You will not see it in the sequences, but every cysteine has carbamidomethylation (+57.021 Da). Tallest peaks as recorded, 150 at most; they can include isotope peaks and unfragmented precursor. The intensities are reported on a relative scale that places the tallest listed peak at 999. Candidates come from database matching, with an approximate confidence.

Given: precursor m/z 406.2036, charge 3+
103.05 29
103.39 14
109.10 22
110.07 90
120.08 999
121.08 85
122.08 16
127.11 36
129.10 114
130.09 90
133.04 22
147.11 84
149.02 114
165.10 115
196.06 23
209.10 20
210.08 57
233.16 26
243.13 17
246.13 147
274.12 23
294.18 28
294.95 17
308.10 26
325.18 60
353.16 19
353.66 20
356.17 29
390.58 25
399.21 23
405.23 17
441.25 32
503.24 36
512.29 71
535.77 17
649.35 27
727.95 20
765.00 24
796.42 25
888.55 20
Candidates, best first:
1. FCLFHAFFK: 0.99
PTMs: only the fixed ones; Monoisotopic mass: 1215.5899 Da; Cleavages seen: 7 of 8; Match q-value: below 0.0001; From protein: Myb-binding protein 1A (Mybbp1a, Q7TPV4); Residues: 476-484; Protein's organism: Mus musculus; Order taken from the database: F1-C2
Peak annotations: y1 147.11, y2 294.18, y3 441.25, y4 512.29, y5 649.35, y5(2+) 325.18, y6 796.42, b2 308.10, b5(2+) 353.16, y1-18 129.10, y1-17 130.09, HA internal 209.10, CL-28 internal 246.13, CL internal 274.12, FHA internal 356.17, FHAF internal 503.24, immonium H 110.07, immonium F 120.08, immonium C(cam) 133.04, immonium F isotope 121.08

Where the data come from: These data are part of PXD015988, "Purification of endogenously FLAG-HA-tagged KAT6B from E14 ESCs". The sample derives from Mus musculus. Recorded for this sample: strain: E14 embryonic stem cells; material: nuclear extract; genotype: endogenous N-terminal FLAG-HA-tagged Kat6b; treatment: FLAG affinity purification, bait KAT6B; extract: anti-FLAG pull-down eluate, in-gel trypsin digest. The sample was digested using trypsin. Instrument: Orbitrap Fusion Lumos, HCD.